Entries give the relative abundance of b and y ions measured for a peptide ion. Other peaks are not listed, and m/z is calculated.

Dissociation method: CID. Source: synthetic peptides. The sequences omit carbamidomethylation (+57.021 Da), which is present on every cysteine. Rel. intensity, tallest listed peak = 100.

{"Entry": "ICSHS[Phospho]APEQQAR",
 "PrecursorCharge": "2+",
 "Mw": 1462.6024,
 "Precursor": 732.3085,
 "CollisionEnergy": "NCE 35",
 "mz": [246.156,274.122,364.688,374.215,400.206,481.676,483.706,498.213,502.273,552.235,595.751,609.734,631.316,645.253,665.211,675.766,728.369,736.248,799.406,833.301,962.344,966.404,1090.402,1103.463,1190.495,1218.461,1289.498],
 "intensity": [10,10,8,22,1,1,5,31,100,57,88,14,24,9,13,47,7,2,91,4,23,61,11,5,12,11,18],
 "ann": ["y2","b2","y6++","y3","y7++","b8++","y8++","b4","y4","y9++","y10++","b10++","y5","b11++","b5","y11++","y6","b6","y7","b7","b8","y8","b9","y9","y10","b10","b11"]}

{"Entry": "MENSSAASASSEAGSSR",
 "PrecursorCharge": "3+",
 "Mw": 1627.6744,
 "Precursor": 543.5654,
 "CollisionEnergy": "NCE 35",
 "mz": [261.090,262.151,347.162,349.183,406.204,462.165,469.712,477.242,505.231,549.197,606.284,620.234,627.781,684.803,691.272,693.316,780.348],
 "intensity": [15,8,8,15,100,8,15,69,15,8,31,15,8,31,15,15,15],
 "ann": ["b2","y2","y7++","y3","y4","b4","y10++","y5","y11++","b5","y6","b6","y14++","y15++","b7","y7","y8"]}

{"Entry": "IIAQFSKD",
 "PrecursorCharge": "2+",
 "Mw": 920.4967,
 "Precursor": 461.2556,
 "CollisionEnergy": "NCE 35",
 "mz": [227.175,262.140,298.213,348.172,349.172,394.737,404.714,426.271,496.240,573.340,624.299,660.372,695.336,788.466,808.420],
 "intensity": [28,3,5,2,4,14,2,6,7,4,7,6,100,12,4],
 "ann": ["b2","y2","b3","y6++","y3","b7++","y7++","b4","y4","b5","y5","b6","y6","b7","y7"]}

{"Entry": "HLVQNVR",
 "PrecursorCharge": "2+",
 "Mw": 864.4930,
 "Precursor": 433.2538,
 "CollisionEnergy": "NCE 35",
 "mz": [175.119,251.150,350.219,388.230,478.277,516.289,592.320,615.357,691.389,728.441],
 "intensity": [3,54,6,3,2,19,1,100,3,26],
 "ann": ["y1","b2","b3","y3","b4","y4","b5","y5","b6","y6"]}

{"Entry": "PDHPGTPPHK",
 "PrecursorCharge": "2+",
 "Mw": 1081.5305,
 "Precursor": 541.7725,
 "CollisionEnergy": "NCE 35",
 "mz": [213.087,252.614,290.166,350.146,367.203,381.224,400.190,435.733,447.199,468.720,478.277,493.246,504.220,579.325,605.268,636.346,733.399,870.458,936.432],
 "intensity": [4,4,1,42,6,2,6,75,3,34,50,14,22,6,25,10,100,3,6],
 "ann": ["b2","b5++","y5++","b3","y7++","y3","b8++","y8++","b4","b9++","y4","y9++","b5","y5","b6","y6","y7","y8","b9"]}

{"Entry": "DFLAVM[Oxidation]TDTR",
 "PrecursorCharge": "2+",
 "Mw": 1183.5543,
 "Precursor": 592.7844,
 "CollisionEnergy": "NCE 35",
 "mz": [175.119,263.103,276.167,369.676,376.187,391.194,405.195,447.224,461.737,492.241,535.271,546.292,639.277,693.328,738.345,794.375,809.382,909.402,922.466,1010.450],
 "intensity": [2,38,16,2,49,8,1,59,60,22,3,43,68,19,90,7,100,15,30,4],
 "ann": ["y1","b2","y2","y6++","b3","y3","y7++","b4","y8++","y4","y9++","b5","y5","b6","y6","b7","y7","b8","y8","b9"]}

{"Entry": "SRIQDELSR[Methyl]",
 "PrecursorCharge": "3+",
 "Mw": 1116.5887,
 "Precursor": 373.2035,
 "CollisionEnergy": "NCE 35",
 "mz": [189.135,195.129,243.145,244.140,259.650,276.167,300.659,317.164,357.224,365.180,381.193,389.251,421.722,437.735,465.238,485.283,518.293,600.310,633.320,729.353],
 "intensity": [20,10,22,11,6,75,26,13,34,79,2,100,55,7,4,19,13,11,13,11],
 "ann": ["y1","y3++","b4++","b2","y4++","y2","b5++","y5++","b3","b6++","y6++","y3","b7++","y7++","b8++","b4","y4","b5","y5","b6"]}

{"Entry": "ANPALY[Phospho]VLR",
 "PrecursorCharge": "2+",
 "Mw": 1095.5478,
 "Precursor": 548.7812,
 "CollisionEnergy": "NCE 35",
 "mz": [186.087,288.203,354.177,456.241,467.261,630.301,743.385,809.359,814.422,911.475,922.443],
 "intensity": [2,1,2,100,4,7,5,1,1,10,3],
 "ann": ["b2","y2","b4","y7++","b5","y4","y5","b7","y6","y7","b8"]}